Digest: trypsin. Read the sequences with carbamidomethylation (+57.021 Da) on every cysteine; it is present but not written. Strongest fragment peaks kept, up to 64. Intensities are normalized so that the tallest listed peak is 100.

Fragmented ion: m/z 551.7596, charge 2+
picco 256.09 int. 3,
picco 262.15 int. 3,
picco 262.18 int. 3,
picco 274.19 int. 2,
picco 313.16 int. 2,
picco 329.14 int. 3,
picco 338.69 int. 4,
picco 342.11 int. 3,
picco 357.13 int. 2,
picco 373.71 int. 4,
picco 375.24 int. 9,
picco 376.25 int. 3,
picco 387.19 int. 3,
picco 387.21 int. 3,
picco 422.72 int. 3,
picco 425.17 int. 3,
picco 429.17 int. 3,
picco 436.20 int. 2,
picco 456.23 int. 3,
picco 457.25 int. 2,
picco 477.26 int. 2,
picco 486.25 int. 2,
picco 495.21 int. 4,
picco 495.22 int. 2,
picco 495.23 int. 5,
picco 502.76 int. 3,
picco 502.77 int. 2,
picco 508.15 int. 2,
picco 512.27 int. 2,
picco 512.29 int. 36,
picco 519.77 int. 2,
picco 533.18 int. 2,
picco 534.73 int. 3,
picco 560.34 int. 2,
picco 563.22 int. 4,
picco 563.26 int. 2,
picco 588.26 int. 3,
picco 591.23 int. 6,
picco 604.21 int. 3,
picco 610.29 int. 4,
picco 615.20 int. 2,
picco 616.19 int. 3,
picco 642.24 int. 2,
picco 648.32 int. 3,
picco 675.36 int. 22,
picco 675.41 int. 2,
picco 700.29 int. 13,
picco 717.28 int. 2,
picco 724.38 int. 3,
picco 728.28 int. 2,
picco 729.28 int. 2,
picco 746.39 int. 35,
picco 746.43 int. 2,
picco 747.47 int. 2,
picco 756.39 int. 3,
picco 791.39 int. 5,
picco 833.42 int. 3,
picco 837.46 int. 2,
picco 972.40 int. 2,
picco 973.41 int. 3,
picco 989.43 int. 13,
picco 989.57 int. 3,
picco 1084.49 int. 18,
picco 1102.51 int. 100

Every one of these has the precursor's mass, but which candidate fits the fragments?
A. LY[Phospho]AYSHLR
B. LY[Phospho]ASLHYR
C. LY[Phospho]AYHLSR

C, that is, LY[Phospho]AYHLSR. The b and y ion matches total 8 for A, 6 for B and 11 for C.

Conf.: 0.99
Fragment annotation:
* 262.15 = y2+
* 357.13 = b2+
* 373.71 = y6++
* 375.24 = y3+
* 495.21 = y7++
* 502.77 = precursor-H3PO4++
* 512.29 = y4+
* 563.22 = a4+
* 591.23 = b4+
* 615.20 = int. Y[Phospho]AYH
* 675.36 = y5+
* 700.29 = a5+
* 728.28 = b5+
* 746.39 = y6+
* 972.40 = y7-NH3+
* 989.43 = y7+
* 1102.51 = precursor+